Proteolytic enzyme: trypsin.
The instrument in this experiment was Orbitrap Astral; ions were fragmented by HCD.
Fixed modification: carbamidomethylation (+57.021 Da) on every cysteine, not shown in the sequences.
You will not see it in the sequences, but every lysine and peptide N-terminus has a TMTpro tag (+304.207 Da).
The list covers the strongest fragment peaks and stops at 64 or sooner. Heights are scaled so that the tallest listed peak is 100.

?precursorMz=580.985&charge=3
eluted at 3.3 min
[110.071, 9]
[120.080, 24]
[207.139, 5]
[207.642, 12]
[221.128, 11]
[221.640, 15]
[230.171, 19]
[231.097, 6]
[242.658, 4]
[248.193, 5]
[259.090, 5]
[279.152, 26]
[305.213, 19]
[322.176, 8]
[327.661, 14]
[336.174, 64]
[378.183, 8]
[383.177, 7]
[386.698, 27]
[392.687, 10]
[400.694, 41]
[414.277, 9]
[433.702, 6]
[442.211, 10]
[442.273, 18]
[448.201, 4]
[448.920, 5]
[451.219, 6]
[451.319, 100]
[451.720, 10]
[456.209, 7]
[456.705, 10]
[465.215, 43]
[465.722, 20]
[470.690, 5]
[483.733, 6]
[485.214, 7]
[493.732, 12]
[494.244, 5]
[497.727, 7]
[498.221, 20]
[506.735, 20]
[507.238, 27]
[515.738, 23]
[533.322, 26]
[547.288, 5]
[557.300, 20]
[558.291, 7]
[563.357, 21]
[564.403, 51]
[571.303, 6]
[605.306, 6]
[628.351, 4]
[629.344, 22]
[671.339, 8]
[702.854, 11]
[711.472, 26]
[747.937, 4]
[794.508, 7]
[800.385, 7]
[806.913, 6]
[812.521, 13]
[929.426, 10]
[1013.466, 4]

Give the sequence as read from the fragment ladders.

Precursor at m/z 580.985 and 3+, hence neutral mass 1739.933 Da.

y ladder as read from the C-terminus, with water plus a proton (19.018) as the base:
y1 451.319: +432.301 = K(+304.21)
y2 564.403: +113.084 = L/I
y3 711.472: +147.069 = F
y4 812.521: +101.049 = T
Whole peptide (MH+) minus the last y ion: 928.42 = an unassigned stretch

b ions read from the N-terminal end; the starting point is a proton (1.007):
b1 442.273: +441.266 = H with the terminal +304.21
b2 557.300: +115.027 = D
b3 671.339: +114.039 = N
b4 800.385: +129.046 = E
b5 929.426: +129.041 = E

matched_peptide = HDNEETFLK; calculated_mass = 1739.934 Da. Note that the steps do not separate L from I.

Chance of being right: 99%
Annotated peaks: imm H at 110.071 | imm F at 120.080 | b(1)^2 at 221.640 | ET internal at 231.097 | EE internal at 259.090 | b(2)^2 at 279.152 | tag ion at 305.213 | b(3)-NH3^2 at 327.661 | b(3)^2 at 336.174 | b(4)^2 at 400.694 | a(1) at 414.277 | b(1) at 442.273 | y(1) at 451.319 | b(5)-H2O^2 at 456.209 | b(5)-NH3^2 at 456.705 | b(5)^2 at 465.215 | b(6)-H2O^2 at 506.735 | b(6)^2 at 515.738 | b(2) at 557.300 | y(2) at 564.403 | b(3) at 671.339 | y(3) at 711.472 | y(4)-H2O at 794.508 | b(4) at 800.385 | y(4) at 812.521 | b(5) at 929.426